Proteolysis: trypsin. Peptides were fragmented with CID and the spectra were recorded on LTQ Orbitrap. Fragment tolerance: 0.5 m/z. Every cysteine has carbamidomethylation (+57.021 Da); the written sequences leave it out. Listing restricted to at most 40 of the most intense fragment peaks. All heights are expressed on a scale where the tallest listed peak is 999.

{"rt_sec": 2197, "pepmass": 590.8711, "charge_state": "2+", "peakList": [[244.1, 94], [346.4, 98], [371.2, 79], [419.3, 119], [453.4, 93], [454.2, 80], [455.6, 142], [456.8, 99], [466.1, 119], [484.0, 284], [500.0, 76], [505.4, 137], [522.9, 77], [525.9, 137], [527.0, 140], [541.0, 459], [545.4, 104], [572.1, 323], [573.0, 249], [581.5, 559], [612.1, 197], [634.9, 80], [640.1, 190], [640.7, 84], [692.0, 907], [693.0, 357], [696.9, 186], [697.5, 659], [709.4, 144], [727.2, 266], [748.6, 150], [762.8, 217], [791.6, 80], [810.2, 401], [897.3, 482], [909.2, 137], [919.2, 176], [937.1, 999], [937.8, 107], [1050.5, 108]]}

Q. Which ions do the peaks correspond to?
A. 810.2 y8, 897.3 y9, 371.2 b4, 484.0 b5, 727.2 b8, 466.1 b5-H2O, 541.0 y5 or b6, 640.1 y6 or b7, 581.5 prec-H2O(2+)

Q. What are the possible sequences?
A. LGISLGVSPIPK
Confidence: 99%
Other candidates: none in contention

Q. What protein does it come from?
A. Wyosine [tRNA(Phe)-imidazoG37] synthetase (Radical SAM superfamily) (C8U37_10851, A0A2T5IKY2), residues 16 to 27.

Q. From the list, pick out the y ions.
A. y8 and y9.

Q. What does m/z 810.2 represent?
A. Assignment for m/z 810.2: y8, i.e. the last 8 residues (LGVSPIPK), charge 1+.

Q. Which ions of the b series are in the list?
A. b4, b5 and b8.